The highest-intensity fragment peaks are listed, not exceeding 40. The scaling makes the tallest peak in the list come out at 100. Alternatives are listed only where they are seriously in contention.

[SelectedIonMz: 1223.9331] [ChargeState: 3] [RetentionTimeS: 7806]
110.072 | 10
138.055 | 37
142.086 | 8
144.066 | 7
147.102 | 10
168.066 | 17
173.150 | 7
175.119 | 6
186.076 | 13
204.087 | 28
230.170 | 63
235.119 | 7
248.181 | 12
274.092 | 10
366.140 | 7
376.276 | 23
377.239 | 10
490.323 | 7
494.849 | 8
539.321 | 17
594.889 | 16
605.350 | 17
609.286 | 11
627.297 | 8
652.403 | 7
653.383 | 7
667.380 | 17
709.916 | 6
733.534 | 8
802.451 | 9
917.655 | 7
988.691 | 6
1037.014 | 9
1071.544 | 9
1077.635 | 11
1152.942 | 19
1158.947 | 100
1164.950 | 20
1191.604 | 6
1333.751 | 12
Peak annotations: 376.276 = y1 +K(tmt) | 733.534 = y2 +K(tmt) | 917.655 = y4 +AL | 988.691 = y5 +A | 494.849 = y5^2 | 594.889 = y7^2 +AE | 652.403 = y8^2 +D | 709.916 = y9^2 +D | 377.239 = b1 +(tmt)-F | 490.323 = b2 +I | 605.350 = b3 +D | 1077.635 = b5 +K(tmt)D | 539.321 = b5^2 | 1333.751 = b7 +QQ | 667.380 = b7^2 | 230.170 = tag ion
Assignment: (tmt)-FIDK(tmt)DQQPS(ph)GS(ph)EGEDDDAEAALK(tmt)K(tmt)
P(correct): 99%
Molecular formula: C140[13C]16H251N33[15N]4O59P2
Theoretical neutral mass: 3668.7671 Da
Mass error: +2.8 ppm
Protein: THUMP domain-containing protein 1 (Thumpd1, Q99J36)
Protein positions: 78-101
Organism: Mus musculus
Measured neutral mass: 3668.777 Da

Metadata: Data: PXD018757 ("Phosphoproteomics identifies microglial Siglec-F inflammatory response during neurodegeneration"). Origin (species): Mus musculus. Sample conditions: method: TMT labelled, phosphopeptide enrichment, LC-MS/MS. Digestion was done with trypsin. MS/MS fragmentation: HCD.